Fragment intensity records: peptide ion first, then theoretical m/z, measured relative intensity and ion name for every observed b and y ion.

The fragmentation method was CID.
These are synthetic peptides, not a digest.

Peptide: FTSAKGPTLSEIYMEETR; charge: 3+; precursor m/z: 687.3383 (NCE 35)
- 203.108: 0.1 <y3^2>
- 249.123: 4.1 <b2>
- 268.147: 0.1 <b5^2>
- 276.167: 8.3 <y2>
- 296.658: 0.4 <b6^2>
- 333.150: 1.0 <y5^2>
- 336.155: 0.5 <b3>
- 345.184: 1.3 <b7^2>
- 405.209: 14.1 <y3>
- 407.193: 1.5 <b4>
- 414.681: 7.8 <y6^2>
- 452.250: 1.9 <b9^2>
- 471.223: 6.1 <y7^2>
- 495.766: 3.3 <b10^2>
- 534.252: 41.3 <y4>
- 535.287: 16.1 <b5>
- 560.288: 35.1 <b11^2>
- 579.261: 4.4 <y9^2>
- 592.309: 1.3 <b6>
- 616.830: 28.7 <b12^2>
- 635.803: 2.6 <y10^2>
- 665.292: 50.5 <y5>
- 698.361: 13.9 <b13^2>
- 763.882: 22.4 <b14^2>
- 790.409: 2.4 <b8>
- 827.411: 3.0 <y14^2>
- 828.356: 100.0 <y6>
- 828.403: 100.0 <b15^2>
- 862.930: 2.3 <y15^2>
- 892.924: 20.2 <b16^2>
- 903.493: 8.7 <b9>
- 906.446: 25.3 <y16^2>
- 941.440: 18.9 <y7>
- 943.448: 16.2 <b17^2>
- 956.970: 1.3 <y17^2>
- 990.525: 3.8 <b10>
- 1070.482: 3.4 <y8>
- 1119.568: 14.5 <b11>
- 1157.514: 2.8 <y9>
- 1232.652: 6.6 <b12>
- 1270.598: 0.1 <y10>
- 1371.646: 0.1 <y11>
- 1395.715: 0.6 <b13>
- 1526.756: 0.1 <b14>

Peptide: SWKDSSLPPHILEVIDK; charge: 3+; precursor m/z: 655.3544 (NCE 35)
- 188.116: 0.3 <y3^2>
- 259.124: 0.9 <b4^2>
- 262.140: 5.9 <y2>
- 274.119: 8.4 <b2>
- 302.171: 0.9 <y5^2>
- 302.640: 0.9 <b5^2>
- 346.156: 0.9 <b6^2>
- 375.224: 5.3 <y3>
- 402.214: 3.5 <b3>
- 415.255: 1.5 <y7^2>
- 451.224: 1.9 <b8^2>
- 474.292: 9.7 <y4>
- 483.785: 12.5 <y8^2>
- 517.241: 12.3 <b4>
- 532.311: 11.1 <y9^2>
- 568.280: 26.8 <b10^2>
- 580.837: 100.0 <y10^2>
- 603.335: 7.5 <y5>
- 604.273: 8.0 <b5>
- 624.822: 13.9 <b11^2>
- 637.379: 58.2 <y11^2>
- 680.895: 3.2 <y12^2>
- 681.364: 6.6 <b12^2>
- 691.305: 4.6 <b6>
- 716.419: 22.4 <y6>
- 724.411: 25.6 <y13^2>
- 745.886: 5.5 <b13^2>
- 781.925: 45.1 <y14^2>
- 795.420: 9.5 <b14^2>
- 804.389: 37.1 <b7>
- 829.503: 18.1 <y7>
- 845.972: 56.1 <y15^2>
- 851.962: 9.9 <b15^2>
- 901.441: 4.3 <b8>
- 909.475: 13.1 <b16^2>
- 939.012: 2.4 <y16^2>
- 966.562: 9.9 <y8>
- 998.494: 2.3 <b9>
- 1063.615: 17.7 <y9>
- 1135.553: 1.4 <b10>
- 1160.667: 14.0 <y10>
- 1361.721: 0.1 <b12>
- 1447.816: 0.1 <y13>
- 1490.764: 0.2 <b13>
- 1589.832: 0.2 <b14>

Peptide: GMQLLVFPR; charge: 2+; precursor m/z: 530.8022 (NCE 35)
- 175.119: 2.4 <y1>
- 189.069: 1.7 <b2>
- 259.658: 0.4 <y4^2>
- 272.172: 26.9 <y2>
- 316.200: 0.7 <y5^2>
- 317.128: 10.8 <b3>
- 419.240: 100.0 <y3>
- 430.212: 15.6 <b4>
- 436.771: 22.7 <y7^2>
- 502.292: 6.6 <y8^2>
- 518.309: 58.6 <y4>
- 543.296: 35.8 <b5>
- 631.393: 23.8 <y5>
- 642.364: 85.7 <b6>
- 744.477: 14.9 <y6>
- 789.433: 27.7 <b7>
- 872.535: 4.7 <y7>
- 886.486: 2.8 <b8>

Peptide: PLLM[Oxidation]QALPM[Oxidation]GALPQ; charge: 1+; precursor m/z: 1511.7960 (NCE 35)
- 471.264: 1.0 <b4>
- 485.272: 0.2 <y5>
- 599.322: 2.6 <b5>
- 632.307: 0.3 <y6>
- 670.359: 4.3 <b6>
- 729.360: 35.3 <y7>
- 783.443: 20.2 <b7>
- 842.444: 4.3 <y8>
- 880.496: 1.5 <b8>
- 913.481: 0.8 <y9>
- 1027.531: 5.0 <b9>
- 1041.540: 1.0 <y10>
- 1084.553: 2.7 <b10>
- 1155.590: 20.6 <b11>
- 1188.575: 1.4 <y11>
- 1268.674: 100.0 <b12>
- 1301.659: 2.5 <y12>
- 1365.727: 4.0 <b13>
- 1414.743: 0.1 <y13>

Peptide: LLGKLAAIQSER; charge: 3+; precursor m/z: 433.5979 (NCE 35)
- 175.119: 1.1 <y1>
- 196.100: 0.1 <y3^2>
- 227.175: 13.9 <b2>
- 260.130: 4.2 <y4^2>
- 263.192: 0.1 <b5^2>
- 284.197: 0.4 <b3>
- 304.162: 1.5 <y2>
- 316.672: 5.1 <y5^2>
- 334.229: 1.9 <b7^2>
- 352.190: 0.9 <y6^2>
- 387.709: 0.4 <y7^2>
- 391.194: 26.4 <y3>
- 412.292: 1.5 <b4>
- 444.251: 0.1 <y8^2>
- 454.800: 8.4 <b9^2>
- 498.316: 0.6 <b10^2>
- 508.298: 0.5 <y9^2>
- 519.252: 23.0 <y4>
- 525.376: 0.5 <b5>
- 536.809: 100.0 <y10^2>
- 562.837: 0.2 <b11^2>
- 593.351: 14.8 <y11^2>
- 596.413: 2.1 <b6>
- 632.336: 1.2 <y5>
- 667.450: 13.4 <b7>
- 703.373: 0.4 <y6>
- 774.410: 0.1 <y7>
- 780.534: 4.6 <b8>
- 887.495: 0.8 <y8>
- 908.593: 0.1 <b9>

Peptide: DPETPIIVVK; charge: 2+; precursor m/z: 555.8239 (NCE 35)
- 213.087: 10.4 <b2>
- 246.181: 4.1 <y2>
- 334.739: 8.6 <y6^2>
- 342.130: 19.9 <b3>
- 345.250: 9.4 <y3>
- 385.263: 0.2 <y7^2>
- 443.177: 43.9 <b4>
- 449.784: 1.6 <y8^2>
- 458.334: 5.4 <y4>
- 498.310: 19.4 <y9^2>
- 540.230: 1.2 <b5>
- 571.418: 1.4 <y5>
- 653.314: 2.3 <b6>
- 668.471: 100.0 <y6>
- 766.398: 4.9 <b7>
- 769.518: 42.9 <y7>
- 865.467: 8.8 <b8>
- 898.561: 18.0 <y8>
- 964.535: 7.7 <b9>

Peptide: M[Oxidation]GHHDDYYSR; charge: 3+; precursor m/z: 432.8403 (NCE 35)
- 131.579: 0.1 <y2^2>
- 171.565: 1.1 <b3^2>
- 175.119: 5.5 <y1>
- 205.064: 4.6 <b2>
- 213.111: 8.0 <y3^2>
- 240.095: 5.2 <b4^2>
- 262.151: 49.4 <y2>
- 294.642: 8.7 <y4^2>
- 297.608: 22.4 <b5^2>
- 342.123: 5.5 <b3>
- 355.122: 93.0 <b6^2>
- 409.669: 6.5 <y6^2>
- 425.214: 100.0 <y3>
- 436.653: 2.5 <b7^2>
- 478.199: 36.3 <y7^2>
- 479.182: 12.5 <b4>
- 518.185: 8.4 <b8^2>
- 546.728: 48.9 <y8^2>
- 575.239: 48.3 <y9^2>
- 588.278: 70.1 <y4>
- 594.209: 4.1 <b5>
- 703.305: 28.7 <y5>
- 709.236: 16.0 <b6>
- 818.332: 8.8 <y6>
- 872.299: 5.4 <b7>
- 955.390: 3.1 <y7>
- 1035.363: 0.1 <b8>

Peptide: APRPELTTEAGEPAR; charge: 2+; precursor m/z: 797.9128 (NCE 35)
- 246.156: 0.5 <y2>
- 325.198: 18.0 <b3>
- 343.209: 44.9 <y3>
- 365.180: 2.3 <y7^2>
- 383.216: 4.2 <b7^2>
- 422.251: 2.3 <b4>
- 466.228: 0.9 <y9^2>
- 472.251: 2.8 <y4>
- 498.261: 1.5 <b9^2>
- 529.273: 5.7 <y5>
- 551.294: 22.0 <b5>
- 562.291: 1.9 <b11^2>
- 587.291: 1.3 <y11^2>
- 600.310: 66.4 <y6>
- 626.812: 5.2 <b12^2>
- 664.378: 6.6 <b6>
- 710.857: 3.1 <b14^2>
- 713.868: 57.6 <y13^2>
- 729.353: 7.0 <y7>
- 762.394: 14.6 <y14^2>
- 765.425: 24.8 <b7>
- 830.400: 9.3 <y8>
- 866.473: 4.0 <b8>
- 931.448: 13.8 <y9>
- 995.516: 43.6 <b9>
- 1044.532: 30.7 <y10>
- 1066.553: 12.2 <b10>
- 1123.574: 10.1 <b11>
- 1173.575: 4.3 <y11>
- 1252.617: 100.0 <b12>
- 1270.627: 83.9 <y12>
- 1349.670: 0.6 <b13>
- 1420.707: 13.5 <b14>

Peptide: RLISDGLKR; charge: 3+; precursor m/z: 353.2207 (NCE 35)
- 152.111: 0.3 <y2^2>
- 175.119: 9.9 <y1>
- 192.142: 0.2 <b3^2>
- 208.653: 4.1 <y3^2>
- 235.658: 0.5 <b4^2>
- 237.163: 100.0 <y4^2>
- 270.192: 5.5 <b2>
- 293.171: 0.7 <b5^2>
- 294.677: 3.4 <y5^2>
- 303.214: 25.2 <y2>
- 321.682: 0.8 <b6^2>
- 338.193: 4.4 <y6^2>
- 383.277: 7.5 <b3>
- 394.735: 1.3 <y7^2>
- 416.298: 2.7 <y3>
- 442.272: 2.4 <b8^2>
- 451.277: 6.3 <y8^2>
- 470.309: 3.5 <b4>
- 473.319: 6.7 <y4>
- 585.336: 34.8 <b5>
- 588.346: 2.5 <y5>
- 642.357: 3.9 <b6>
- 675.378: 1.8 <y6>
- 755.441: 0.6 <b7>
- 788.462: 0.4 <y7>
- 901.547: 0.1 <y8>

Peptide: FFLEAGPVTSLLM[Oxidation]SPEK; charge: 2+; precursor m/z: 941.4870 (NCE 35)
- 276.155: 0.6 <y2>
- 295.144: 4.5 <b2>
- 373.208: 3.1 <y3>
- 408.228: 6.0 <b3>
- 460.240: 8.9 <y4>
- 511.265: 0.2 <y9^2>
- 537.271: 9.8 <b4>
- 560.800: 0.1 <y10^2>
- 607.276: 8.9 <y5>
- 608.308: 12.7 <b5>
- 609.326: 3.1 <y11^2>
- 665.329: 16.9 <b6>
- 673.355: 4.7 <y13^2>
- 720.360: 14.2 <y6>
- 737.877: 6.9 <y14^2>
- 762.382: 1.6 <b7>
- 794.419: 30.0 <y15^2>
- 833.444: 9.4 <y7>
- 861.451: 13.4 <b8>
- 867.953: 4.4 <y16^2>
- 920.476: 22.7 <y8>
- 962.498: 4.4 <b9>
- 1021.523: 33.8 <y9>
- 1049.530: 3.0 <b10>
- 1120.592: 1.5 <y10>
- 1162.614: 5.6 <b11>
- 1217.645: 85.7 <y11>
- 1274.666: 100.0 <y12>
- 1275.698: 30.3 <b12>
- 1345.703: 47.5 <y13>
- 1422.734: 10.8 <b13>
- 1474.746: 12.6 <y14>
- 1509.766: 4.7 <b14>
- 1587.830: 2.4 <y15>
- 1606.819: 0.2 <b15>
- 1734.898: 0.3 <y16>
- 1735.861: 1.9 <b16>

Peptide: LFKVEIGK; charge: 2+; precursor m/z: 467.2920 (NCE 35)
- 147.113: 3.8 <y1>
- 204.134: 5.8 <y2>
- 261.160: 14.0 <b2>
- 273.168: 0.1 <y5^2>
- 309.186: 0.7 <b5^2>
- 317.218: 19.3 <y3>
- 337.216: 28.9 <y6^2>
- 389.255: 6.4 <b3>
- 394.239: 2.1 <b7^2>
- 410.750: 28.0 <y7^2>
- 446.261: 20.3 <y4>
- 488.323: 7.7 <b4>
- 545.329: 50.3 <y5>
- 617.366: 13.2 <b5>
- 673.424: 100.0 <y6>
- 730.450: 8.0 <b6>
- 787.471: 8.3 <b7>
- 820.493: 13.2 <y7>

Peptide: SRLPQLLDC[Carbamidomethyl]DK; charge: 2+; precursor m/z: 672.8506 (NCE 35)
- 244.140: 9.7 <b2>
- 262.140: 7.9 <y2>
- 291.672: 0.2 <b5^2>
- 325.644: 0.6 <y5^2>
- 348.214: 1.1 <b6^2>
- 357.224: 9.9 <b3>
- 382.186: 0.2 <y6^2>
- 422.170: 59.6 <y3>
- 446.216: 0.7 <y7^2>
- 454.277: 1.8 <b4>
- 462.269: 0.8 <b8^2>
- 494.742: 4.0 <y8^2>
- 537.197: 41.3 <y4>
- 542.284: 1.2 <b9^2>
- 551.284: 5.5 <y9^2>
- 582.336: 25.4 <b5>
- 599.798: 1.5 <b10^2>
- 629.335: 4.0 <y10^2>
- 650.281: 23.4 <y5>
- 695.420: 26.8 <b6>
- 763.365: 20.1 <y6>
- 808.504: 58.9 <b7>
- 891.424: 1.1 <y7>
- 923.531: 100.0 <b8>
- 988.477: 28.0 <y8>
- 1083.562: 12.5 <b9>
- 1101.561: 15.8 <y9>
- 1198.589: 39.5 <b10>
- 1257.662: 0.1 <y10>